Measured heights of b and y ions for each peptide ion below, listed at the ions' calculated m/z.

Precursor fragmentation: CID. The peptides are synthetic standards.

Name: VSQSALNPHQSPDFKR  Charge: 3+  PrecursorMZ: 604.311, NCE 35
175.12 1 y1
187.11 2 b2
225.64 1 y3++
283.16 1 y4++
303.21 1 y2
315.17 2 b3
375.20 1 y6++
402.20 3 b4
439.23 1 y7++
450.28 3 y3
473.24 8 b5
507.76 15 y8++
531.77 2 b10++
556.29 28 y9++
565.31 11 y4
575.29 2 b11++
586.32 8 b6
613.31 10 y10++
623.81 1 b12++
662.36 2 y5
669.85 73 y11++
681.33 1 b13++
700.36 3 b7
705.37 36 y12++
748.88 100 y13++
749.39 100 y6
797.42 1 b8
812.91 48 y14++
818.91 1 b15++
856.43 33 y15++
877.45 2 y7
934.47 1 b9
1014.51 1 y8
1062.53 1 b10
1111.56 1 y9
1149.56 1 b11
1225.61 1 y10
1338.69 1 y11
1361.64 1 b13
1508.71 1 b14

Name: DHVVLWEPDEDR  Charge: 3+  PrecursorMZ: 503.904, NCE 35
175.12 1 y1
210.10 1 y3++
226.12 1 b4++
253.09 1 b2
267.61 1 y4++
282.66 1 b5++
290.15 2 y2
316.14 100 y5++
352.16 1 b3
375.70 14 b6++
380.66 5 y6++
419.19 2 y3
440.22 77 b7++
451.23 3 b4
473.70 3 y7++
488.75 2 b8++
530.24 1 y8++
534.22 5 y4
546.26 1 b9++
564.31 10 b5
579.77 1 y9++
610.78 1 b10++
629.31 1 y10++
631.27 65 y5
668.30 1 b11++
750.39 12 b6
760.31 3 y6
879.44 35 b7
946.39 1 y7
976.49 1 b8

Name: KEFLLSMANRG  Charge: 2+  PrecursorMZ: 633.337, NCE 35
232.14 2 y2
258.14 20 b2
316.19 1 b5++
318.15 1 y6++
346.18 10 y3
405.21 13 b3
417.22 27 y4
425.23 1 b7++
431.23 1 y8++
517.77 1 b9++
518.30 23 b4
548.26 40 y5
569.29 3 y10++
595.82 28 b10++
635.29 1 y6
718.41 12 b6
748.38 100 y7
849.45 12 b7
861.46 47 y8
920.49 8 b8
1008.53 87 y9
1034.53 2 b9
1137.57 69 y10
1190.64 1 b10

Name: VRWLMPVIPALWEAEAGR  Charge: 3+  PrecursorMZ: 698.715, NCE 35
216.61 1 y4++
232.14 5 y2
252.13 1 y5++
256.18 1 b2
278.17 1 b4++
303.18 11 y3
392.22 3 b6++
409.69 6 y7++
432.22 21 y4
441.75 6 b7++
442.26 5 b3
466.24 3 y8++
498.30 46 b8++
501.75 2 y9++
503.26 23 y5
546.82 7 b9++
550.28 100 y10++
555.34 4 b4
582.34 11 b10++
606.82 15 y11++
632.30 28 y6
638.88 32 b11++
656.36 10 y12++
686.38 20 b5
731.92 27 b12++
770.40 3 y14++
783.43 5 b6
796.44 27 b13++
818.38 54 y7
831.96 29 b14++
882.50 17 b7
896.48 31 b15++
931.46 9 y8
932.00 40 b16++
960.51 15 b17++
995.59 66 b8
1002.50 3 y9
1092.64 1 b9
1099.55 40 y10
1163.68 4 b10
1212.64 1 y11
1276.76 2 b11
1311.71 1 y12
1408.76 1 y13
1539.80 1 y14